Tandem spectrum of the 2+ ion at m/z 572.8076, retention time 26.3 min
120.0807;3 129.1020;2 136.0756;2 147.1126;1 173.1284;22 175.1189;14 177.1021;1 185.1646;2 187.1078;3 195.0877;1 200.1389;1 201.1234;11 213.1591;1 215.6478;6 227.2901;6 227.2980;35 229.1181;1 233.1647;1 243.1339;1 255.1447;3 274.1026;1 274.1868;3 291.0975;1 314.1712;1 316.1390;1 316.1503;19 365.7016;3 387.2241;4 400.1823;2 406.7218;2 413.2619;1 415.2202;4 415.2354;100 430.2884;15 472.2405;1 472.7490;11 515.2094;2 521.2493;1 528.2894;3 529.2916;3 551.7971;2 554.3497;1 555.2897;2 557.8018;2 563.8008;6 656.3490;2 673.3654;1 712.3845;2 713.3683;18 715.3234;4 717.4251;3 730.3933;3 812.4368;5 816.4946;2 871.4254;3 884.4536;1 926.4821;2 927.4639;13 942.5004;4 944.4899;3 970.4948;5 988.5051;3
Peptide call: SLDVGQDRVR - 0.99
Elemental formula: C46H81N17O17
Mass error: +0.9 ppm
Matched intensity: 75%
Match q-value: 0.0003
Protein: Collagen alpha-3(VI) chain (COL6A3, P12111)
Position in protein: 1057-1066
Observed mass: 1143.601 Da
Order taken from the database: Q6-D7
Peak annotations:
| m/z | ion |
|---|---|
| 175.12 | y1 |
| 274.19 | y2 |
| 430.29 | y3 |
| 730.39 | y6 |
| 365.70 | y6 2+ |
| 415.24 | y7 2+ |
| 944.49 | y8 |
| 472.75 | y8 2+ |
| 529.29 | y9 2+ |
| 201.12 | b2 |
| 316.15 | b3 |
| 415.22 | b4 |
| 472.24 | b5 |
| 715.32 | b7 |
| 871.43 | b8 |
| 970.49 | b9 |
| 413.26 | y3-NH3 |
| 528.29 | y4-NH3 |
| 656.35 | y5-NH3 |
| 712.38 | y6-H2O |
| 713.37 | y6-NH3 |
| 812.44 | y7-NH3 |
| 406.72 | y7-NH3 2+ |
| 926.48 | y8-H2O |
| 927.46 | y8-NH3 |
| 173.13 | a2 |
| 387.22 | a4 |
| 942.50 | a9 |
| 563.80 | parent-H2O 2+ |
| 229.12 | internal-LD |
| 400.18 | internal-DVGQ |

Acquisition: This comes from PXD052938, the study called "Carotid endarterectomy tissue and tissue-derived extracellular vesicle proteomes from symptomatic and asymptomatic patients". Source organism: Homo sapiens. The digest was prepared with trypsin. Spectra were recorded on Orbitrap Exploris 480 using HCD fragmentation.